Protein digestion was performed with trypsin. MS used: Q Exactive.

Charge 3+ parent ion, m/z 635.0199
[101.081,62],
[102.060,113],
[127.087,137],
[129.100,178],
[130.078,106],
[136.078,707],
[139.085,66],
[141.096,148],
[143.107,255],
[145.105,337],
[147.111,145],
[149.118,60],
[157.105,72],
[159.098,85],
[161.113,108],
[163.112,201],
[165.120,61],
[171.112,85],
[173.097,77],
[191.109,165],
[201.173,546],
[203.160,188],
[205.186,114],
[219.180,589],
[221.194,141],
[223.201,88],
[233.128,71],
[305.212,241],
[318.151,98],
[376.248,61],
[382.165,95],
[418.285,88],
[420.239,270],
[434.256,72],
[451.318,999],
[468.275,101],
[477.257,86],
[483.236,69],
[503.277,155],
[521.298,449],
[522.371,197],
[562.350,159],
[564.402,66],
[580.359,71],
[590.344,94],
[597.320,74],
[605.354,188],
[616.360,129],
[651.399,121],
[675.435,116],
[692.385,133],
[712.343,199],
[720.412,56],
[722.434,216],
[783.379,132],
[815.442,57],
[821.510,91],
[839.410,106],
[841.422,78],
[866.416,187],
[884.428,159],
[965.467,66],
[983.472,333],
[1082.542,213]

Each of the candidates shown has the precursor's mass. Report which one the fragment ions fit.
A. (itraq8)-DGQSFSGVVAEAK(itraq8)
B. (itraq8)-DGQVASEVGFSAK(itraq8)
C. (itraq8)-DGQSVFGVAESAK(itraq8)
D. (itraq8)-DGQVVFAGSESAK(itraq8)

A, that is, (itraq8)-DGQSFSGVVAEAK(itraq8). Matched fragment ions of the b and y series: 8 for A, 4 for B, 3 for C and 3 for D.

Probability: 0.90
Other contenders: (itraq8)-DGQSFSGVVAAEK(itraq8) (0.10)
Marked peaks (best match): 305.212 [cleaved tag], 420.239 [b1], 451.318 [y1], 477.257 [b2], 651.399 [y3], 722.434 [y4], 821.510 [y5], 965.467 [b7-H2O], 983.472 [b7], 1082.542 [b8]